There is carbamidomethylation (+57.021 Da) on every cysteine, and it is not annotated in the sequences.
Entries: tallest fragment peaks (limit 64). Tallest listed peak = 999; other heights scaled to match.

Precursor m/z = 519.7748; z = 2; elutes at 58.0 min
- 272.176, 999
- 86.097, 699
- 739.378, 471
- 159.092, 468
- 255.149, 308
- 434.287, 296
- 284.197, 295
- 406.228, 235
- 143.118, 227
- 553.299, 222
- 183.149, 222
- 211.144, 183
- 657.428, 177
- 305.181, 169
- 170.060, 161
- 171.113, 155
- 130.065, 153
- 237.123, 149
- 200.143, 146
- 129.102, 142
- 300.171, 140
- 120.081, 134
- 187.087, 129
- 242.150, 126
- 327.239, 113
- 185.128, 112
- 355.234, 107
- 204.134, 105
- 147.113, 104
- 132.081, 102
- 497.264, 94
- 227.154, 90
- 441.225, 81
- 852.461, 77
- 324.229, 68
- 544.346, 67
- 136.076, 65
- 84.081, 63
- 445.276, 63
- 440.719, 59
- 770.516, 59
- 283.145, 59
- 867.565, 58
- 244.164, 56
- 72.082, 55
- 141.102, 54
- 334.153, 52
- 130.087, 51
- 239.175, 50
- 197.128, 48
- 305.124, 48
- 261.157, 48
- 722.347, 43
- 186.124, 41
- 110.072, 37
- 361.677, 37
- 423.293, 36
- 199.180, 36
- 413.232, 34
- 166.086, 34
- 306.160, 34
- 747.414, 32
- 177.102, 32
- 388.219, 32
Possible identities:
  WIWFTTGK (very strong, 99%)
Mods: none | Theoretical neutral mass: 1037.5335 Da | Cleavages seen: 7 of 7 | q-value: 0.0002 | Source protein: C-type lectin domain-containing protein (PSYICH_LOCUS13398, A0A9P0D610) | Protein positions: 126-133 | Observed mass: 1037.535 Da | Stretches of unproven order: none
Labelled peaks: Imm-K-NH3 84.08, Imm-L/I 86.10, Imm-F 120.08, y1-H2O 129.10, y1-NH3 130.09, y1 147.11, Imm-W 159.09, y2-H2O 186.12, y2 204.13, a2 272.18, b2 300.17, y3 305.18, WF-CO internal 306.16, WF internal 334.15, y6-NH3^2 361.68, y4-H2O 388.22, y4 406.23, y5 553.30, y6-NH3 722.35, y6 739.38, y7 852.46

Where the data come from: The analysed material came from Psylliodes chrysocephalus. Digestion enzyme: trypsin. Tandem mass spectra were obtained on Q Exactive by means of HCD fragmentation.